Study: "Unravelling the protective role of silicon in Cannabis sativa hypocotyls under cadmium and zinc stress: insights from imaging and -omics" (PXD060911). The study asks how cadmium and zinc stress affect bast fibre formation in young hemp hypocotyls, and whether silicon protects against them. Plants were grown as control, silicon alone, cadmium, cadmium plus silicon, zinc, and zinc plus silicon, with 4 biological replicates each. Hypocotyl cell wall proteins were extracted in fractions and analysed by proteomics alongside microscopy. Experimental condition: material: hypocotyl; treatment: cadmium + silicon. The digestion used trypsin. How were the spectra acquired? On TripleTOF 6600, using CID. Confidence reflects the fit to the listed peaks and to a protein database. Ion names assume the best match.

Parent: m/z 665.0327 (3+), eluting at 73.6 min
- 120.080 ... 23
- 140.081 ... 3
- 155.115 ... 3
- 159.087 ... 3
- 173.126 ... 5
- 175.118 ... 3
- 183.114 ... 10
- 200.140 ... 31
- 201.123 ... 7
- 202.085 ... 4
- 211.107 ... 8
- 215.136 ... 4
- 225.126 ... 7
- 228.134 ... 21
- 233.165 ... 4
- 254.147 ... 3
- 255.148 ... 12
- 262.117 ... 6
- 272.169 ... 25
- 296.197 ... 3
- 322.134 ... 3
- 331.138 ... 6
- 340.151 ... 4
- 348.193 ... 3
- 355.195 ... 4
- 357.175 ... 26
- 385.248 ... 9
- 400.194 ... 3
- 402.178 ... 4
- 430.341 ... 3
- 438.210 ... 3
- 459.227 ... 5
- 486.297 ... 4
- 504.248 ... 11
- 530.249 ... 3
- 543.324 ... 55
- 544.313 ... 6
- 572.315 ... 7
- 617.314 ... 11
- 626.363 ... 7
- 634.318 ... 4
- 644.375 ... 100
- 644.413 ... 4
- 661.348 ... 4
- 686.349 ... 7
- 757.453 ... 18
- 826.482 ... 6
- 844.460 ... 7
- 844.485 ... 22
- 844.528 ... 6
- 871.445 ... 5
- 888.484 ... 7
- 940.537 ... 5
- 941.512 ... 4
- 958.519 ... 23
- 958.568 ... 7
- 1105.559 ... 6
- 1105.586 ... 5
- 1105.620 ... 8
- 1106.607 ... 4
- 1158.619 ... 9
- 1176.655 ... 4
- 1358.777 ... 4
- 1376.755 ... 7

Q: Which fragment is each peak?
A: imm F = 120.080, internal IS-28 = 173.126, y1 = 175.118, internal IS-18 = 183.114, a2 = 200.140, internal IS = 201.123, b2-17 = 211.107, b2 = 228.134, y2-17 = 255.148, internal FN = 262.117, y2 = 272.169, b3-17 = 340.151, internal FIS = 348.193, b3 = 357.175, y3 = 385.248, y4 = 486.297, b4 = 504.248, y5 = 543.324, y6-18 = 626.363, y6 = 644.375, b6-18 = 686.349, y7 = 757.453, y8-18 = 826.482, y8 = 844.485, b8-17 = 871.445, b8 = 888.484, y9-18 = 940.537, y9-17 = 941.512, y9 = 958.519, y10 = 1105.586, y11-18 = 1158.619, y11 = 1176.655, y13 = 1376.755

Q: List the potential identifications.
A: NLEFISLAFNSLTGTIPR (0.99)

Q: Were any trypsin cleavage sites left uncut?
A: There are none.